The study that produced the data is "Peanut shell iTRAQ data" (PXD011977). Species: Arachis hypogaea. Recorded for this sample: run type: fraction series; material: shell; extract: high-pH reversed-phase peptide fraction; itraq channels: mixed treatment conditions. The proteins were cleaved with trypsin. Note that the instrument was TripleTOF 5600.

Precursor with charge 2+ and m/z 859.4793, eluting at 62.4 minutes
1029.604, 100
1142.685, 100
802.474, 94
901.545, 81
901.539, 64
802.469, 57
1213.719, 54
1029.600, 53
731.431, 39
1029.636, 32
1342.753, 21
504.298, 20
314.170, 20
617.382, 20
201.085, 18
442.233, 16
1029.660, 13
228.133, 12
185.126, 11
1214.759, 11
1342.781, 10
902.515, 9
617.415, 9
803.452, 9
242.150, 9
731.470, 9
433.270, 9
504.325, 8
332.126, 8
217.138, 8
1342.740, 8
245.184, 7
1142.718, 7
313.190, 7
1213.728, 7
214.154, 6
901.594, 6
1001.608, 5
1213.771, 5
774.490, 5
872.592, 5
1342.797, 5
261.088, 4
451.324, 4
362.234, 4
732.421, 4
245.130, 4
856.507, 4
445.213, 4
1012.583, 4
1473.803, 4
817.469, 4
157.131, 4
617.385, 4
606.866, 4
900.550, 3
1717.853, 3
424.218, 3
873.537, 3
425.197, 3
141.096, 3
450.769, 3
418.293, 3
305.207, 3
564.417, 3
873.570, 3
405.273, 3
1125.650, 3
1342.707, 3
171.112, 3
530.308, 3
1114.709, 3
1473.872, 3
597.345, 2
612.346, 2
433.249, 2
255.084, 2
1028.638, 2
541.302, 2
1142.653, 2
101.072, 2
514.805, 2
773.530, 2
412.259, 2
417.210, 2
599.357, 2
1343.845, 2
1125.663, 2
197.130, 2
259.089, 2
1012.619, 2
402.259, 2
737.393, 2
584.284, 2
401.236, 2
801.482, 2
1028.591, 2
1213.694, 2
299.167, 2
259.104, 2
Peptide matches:
#1 (itraq8)-GAALNAVQIAEMLL (99%)
Modified residues: an iTRAQ 8-plex tag on the N-terminus
Molecular formula: C69[13C]7H132N19[15N]O22S
Calculated monoisotopic mass: 1716.9751 Da
Mass error: -18.1 ppm
Precursor neutral mass: 1716.944 Da
Order not fixed by the main ion series: A3-L4
Peak annotations: 245.184 y2; 362.234 b1; 433.270 b2; 617.385 b4; 731.431 b5; 802.474 b6; 901.539 b7; 1029.600 b8; 1142.685 b9; 1213.719 b10; 1342.753 b11; 1473.803 b12; 1012.583 b8-NH3; 1125.663 b9-NH3; 405.273 a2; 1001.608 a8; 314.170 IAE internal; 332.126 AEM internal; 442.233 QIAE internal; 445.213 IAEM internal; 101.072 imm(Q)